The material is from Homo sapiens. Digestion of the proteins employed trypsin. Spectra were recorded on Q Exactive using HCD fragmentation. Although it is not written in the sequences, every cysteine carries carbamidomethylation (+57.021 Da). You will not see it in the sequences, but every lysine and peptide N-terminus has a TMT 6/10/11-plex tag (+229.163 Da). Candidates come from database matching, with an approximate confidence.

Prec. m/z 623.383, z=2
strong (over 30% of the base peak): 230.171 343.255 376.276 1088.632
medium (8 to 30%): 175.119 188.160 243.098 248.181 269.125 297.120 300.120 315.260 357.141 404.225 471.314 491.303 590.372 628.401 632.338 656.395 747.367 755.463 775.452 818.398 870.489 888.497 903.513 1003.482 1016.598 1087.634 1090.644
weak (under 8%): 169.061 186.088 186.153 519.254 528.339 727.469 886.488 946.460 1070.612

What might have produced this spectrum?
LQGQVDK
Assignment confidence: 99%
Other candidates: none in contention

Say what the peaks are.
230.171 (whole tag) | 315.260 (a1+) | 343.255 (b1+) | 376.276 (y1+) | 471.314 (b2+) | 491.303 (y2+) | 528.339 (b3+) | 590.372 (y3+) | 628.401 (a4+) | 656.395 (b4+) | 727.469 (a5+) | 755.463 (b5+) | 775.452 (y5+) | 870.489 (b6+) | 886.488 (y6-NH3+) | 903.513 (y6+)

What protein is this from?
Spectrin beta chain, erythrocytic (SPTB, P11277), residues 1664 to 1670.

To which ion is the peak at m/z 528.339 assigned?
Ion b3+ is the peak at m/z 528.339: the first 3 residues (LQG), charge 1+.

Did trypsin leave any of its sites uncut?
There are none.

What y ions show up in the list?
y1, y2, y3, y5 and y6.